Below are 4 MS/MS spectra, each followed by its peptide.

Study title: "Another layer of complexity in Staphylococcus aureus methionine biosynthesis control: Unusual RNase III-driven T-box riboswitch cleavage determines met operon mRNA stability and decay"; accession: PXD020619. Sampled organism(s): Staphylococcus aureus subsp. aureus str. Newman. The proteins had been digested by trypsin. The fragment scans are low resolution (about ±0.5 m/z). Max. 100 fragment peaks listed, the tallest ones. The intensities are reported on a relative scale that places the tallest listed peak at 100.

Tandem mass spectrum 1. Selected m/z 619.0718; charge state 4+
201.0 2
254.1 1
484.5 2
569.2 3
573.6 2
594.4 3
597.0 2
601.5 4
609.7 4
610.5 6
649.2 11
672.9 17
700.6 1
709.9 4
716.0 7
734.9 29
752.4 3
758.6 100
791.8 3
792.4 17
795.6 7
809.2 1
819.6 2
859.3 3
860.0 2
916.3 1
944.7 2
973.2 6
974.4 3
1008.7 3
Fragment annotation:
| m/z | ion |
|---|---|
| 201.0 | b2 |
| 649.2 | y18^3+ |
| 672.9 | y19^3+ |
| 716.0 | y20^3+ |
| 734.9 | y21^3+ |
| 758.6 | y22^3+ |
| 792.4 | y23^3+ |
| 859.3 | y15^2+ |
| 944.7 | y17^2+ |
| 973.2 | y18^2+ |
| 1008.7 | y19^2+ |
Putative peptide: VTAGEAGGITQHIGAYQIENDGK(+8)K(+8)
Confidence: probable
Calculated monoisotopic mass: 2472.2580 Da; Precursor neutral mass: 2472.258 Da; Residues the ladder does not order: G8-I9, T10-K24

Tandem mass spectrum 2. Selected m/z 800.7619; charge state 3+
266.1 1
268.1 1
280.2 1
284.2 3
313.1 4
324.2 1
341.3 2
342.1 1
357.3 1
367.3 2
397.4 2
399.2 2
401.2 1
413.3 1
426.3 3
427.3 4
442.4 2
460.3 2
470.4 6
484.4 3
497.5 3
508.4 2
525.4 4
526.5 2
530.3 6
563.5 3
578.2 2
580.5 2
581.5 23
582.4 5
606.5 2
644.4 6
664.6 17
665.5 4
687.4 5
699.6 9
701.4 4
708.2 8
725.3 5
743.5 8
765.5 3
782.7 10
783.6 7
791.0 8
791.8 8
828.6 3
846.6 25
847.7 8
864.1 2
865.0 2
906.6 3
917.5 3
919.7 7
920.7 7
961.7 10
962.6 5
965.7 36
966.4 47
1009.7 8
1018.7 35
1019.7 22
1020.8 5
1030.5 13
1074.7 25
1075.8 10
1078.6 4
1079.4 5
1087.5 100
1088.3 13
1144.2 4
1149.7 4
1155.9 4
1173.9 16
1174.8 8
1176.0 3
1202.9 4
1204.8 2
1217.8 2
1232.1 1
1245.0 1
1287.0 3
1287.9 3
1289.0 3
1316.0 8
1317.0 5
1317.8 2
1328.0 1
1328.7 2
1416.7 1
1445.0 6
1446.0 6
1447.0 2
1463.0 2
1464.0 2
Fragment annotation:
| m/z | ion |
|---|---|
| 284.2 | y2 |
| 313.1 | a3 |
| 399.2 | y3 |
| 470.4 | b4 |
| 699.6 | b14^2+ |
| 917.5 | y17^2+ |
| 966.4 | y18^2+ |
| 1030.5 | y19^2+ |
| 1087.5 | y20^2+ |
| 1144.2 | y21^2+ |
Putative peptide: IINEPTAAALAYGLDK(+8)TDK(+8)DEK(+8)
Confidence: probable
Calculated monoisotopic mass: 2399.2646 Da; Precursor neutral mass: 2399.264 Da; Residues the ladder does not order: T6-L14, D15-K19, E21-K22

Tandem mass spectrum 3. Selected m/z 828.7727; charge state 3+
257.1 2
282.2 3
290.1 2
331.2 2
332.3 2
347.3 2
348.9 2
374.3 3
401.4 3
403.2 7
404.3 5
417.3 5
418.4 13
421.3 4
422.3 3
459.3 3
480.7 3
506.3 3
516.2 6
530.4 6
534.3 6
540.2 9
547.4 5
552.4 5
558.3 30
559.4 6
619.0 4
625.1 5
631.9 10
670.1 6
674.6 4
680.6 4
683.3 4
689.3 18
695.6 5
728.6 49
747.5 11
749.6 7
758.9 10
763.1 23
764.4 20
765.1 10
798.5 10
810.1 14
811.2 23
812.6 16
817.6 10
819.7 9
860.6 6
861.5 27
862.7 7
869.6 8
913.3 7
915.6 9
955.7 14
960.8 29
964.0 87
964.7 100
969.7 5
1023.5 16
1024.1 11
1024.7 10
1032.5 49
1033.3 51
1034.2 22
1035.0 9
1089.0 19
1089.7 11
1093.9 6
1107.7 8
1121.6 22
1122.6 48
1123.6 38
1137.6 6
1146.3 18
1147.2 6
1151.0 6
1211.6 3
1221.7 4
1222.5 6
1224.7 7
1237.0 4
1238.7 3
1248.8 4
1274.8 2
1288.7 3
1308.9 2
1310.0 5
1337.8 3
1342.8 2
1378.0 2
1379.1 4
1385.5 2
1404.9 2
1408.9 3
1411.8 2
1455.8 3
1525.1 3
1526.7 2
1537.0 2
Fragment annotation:
| m/z | ion |
|---|---|
| 282.2 | y2 |
| 401.4 | y3-NH3 |
| 403.2 | b4-H2O |
| 418.4 | y3 |
| 421.3 | b4 |
| 540.2 | b5-H2O |
| 547.4 | y4 |
| 558.3 | b5 |
| 559.4 | b5 iso1 |
| 619.0 | y10^2+ |
| 625.1 | b11^2+ |
| 689.3 | b12^2+ |
| 747.5 | y6 |
| 763.1 | b13^2+ |
| 810.1 | y20^3+ |
| 812.6 | b14^2+ |
| 861.5 | y7 |
| 862.7 | y7 iso1 |
| 869.6 | b15^2+ |
| 915.6 | y15^2+ |
| 960.8 | y8 or b17-H2O^2+ |
| 964.0 | y16^2+ |
| 969.7 | b17^2+ |
| 1032.5 | y17^2+ |
| 1089.0 | y18^2+ |
| 1107.7 | y9 |
| 1146.3 | y19^2+ |
| 1248.8 | b11 |
Putative peptide: GK(+8)NIHPTYSLEEFVNSLEK(+8)PR(+10)
Confidence: secure
Calculated monoisotopic mass: 2483.3019 Da; Precursor neutral mass: 2483.296 Da; Residues the ladder does not order: T7-E11, S16-L17, P20-R21

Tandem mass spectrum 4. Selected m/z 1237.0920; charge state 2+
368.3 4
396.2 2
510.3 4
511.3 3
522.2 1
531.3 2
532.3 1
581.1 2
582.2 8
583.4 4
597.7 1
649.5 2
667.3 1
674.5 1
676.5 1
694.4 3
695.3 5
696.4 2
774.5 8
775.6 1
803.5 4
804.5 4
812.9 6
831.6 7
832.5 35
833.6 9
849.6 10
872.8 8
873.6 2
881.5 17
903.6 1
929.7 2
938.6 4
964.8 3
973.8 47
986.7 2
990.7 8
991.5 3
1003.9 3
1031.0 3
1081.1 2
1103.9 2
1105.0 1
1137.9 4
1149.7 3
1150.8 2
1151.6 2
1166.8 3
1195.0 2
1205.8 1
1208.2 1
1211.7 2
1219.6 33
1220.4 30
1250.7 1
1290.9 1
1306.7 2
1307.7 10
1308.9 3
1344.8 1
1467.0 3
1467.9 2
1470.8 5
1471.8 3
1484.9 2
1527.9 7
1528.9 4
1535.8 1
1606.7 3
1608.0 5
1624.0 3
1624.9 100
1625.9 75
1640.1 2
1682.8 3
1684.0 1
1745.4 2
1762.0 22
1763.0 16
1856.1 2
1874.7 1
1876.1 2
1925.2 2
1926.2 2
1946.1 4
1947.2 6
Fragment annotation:
| m/z | ion |
|---|---|
| 396.2 | b4-NH3 |
| 510.3 | b5-H2O |
| 582.2 | b6-NH3 |
| 694.4 | b7-H2O |
| 774.5 | y6 |
| 775.6 | y6 iso1 |
| 831.6 | b8-H2O |
| 832.5 | b8-NH3 |
| 833.6 | b8-NH3 iso1 |
| 849.6 | b8 |
| 872.8 | y15-H2O^2+ |
| 881.5 | y15^2+ |
| 973.8 | y17^2+ |
| 990.7 | y8 |
| 991.5 | y8 iso1 |
| 1137.9 | y20^2+ |
| 1149.7 | b11-NH3 |
| 1150.8 | b11-NH3 iso1 |
| 1166.8 | b11 |
| 1250.7 | y10 |
| 1307.7 | y11 |
| 1308.9 | y11 iso1 |
| 1467.0 | b14-NH3 |
| 1467.9 | b14-NH3 iso1 |
| 1470.8 | y12 |
| 1471.8 | y12 iso1 |
| 1527.9 | y13 |
| 1528.9 | y13 iso1 |
| 1608.0 | y14-NH3 |
| 1624.9 | y14 |
| 1625.9 | y14 iso1 |
| 1682.8 | b16-NH3 |
| 1684.0 | b16-NH3 iso1 |
| 1762.0 | y15 |
| 1763.0 | y15 iso1 |
| 1946.1 | y17 |
Putative peptide: QANVDAIHPGYGFLSENEQFAR(+10)
Confidence: secure
Calculated monoisotopic mass: 2472.1698 Da; Precursor neutral mass: 2472.169 Da; Residues the ladder does not order: Q1-A2, N3-D5, A6-I7, F13-L14, S15-E16, N17-R22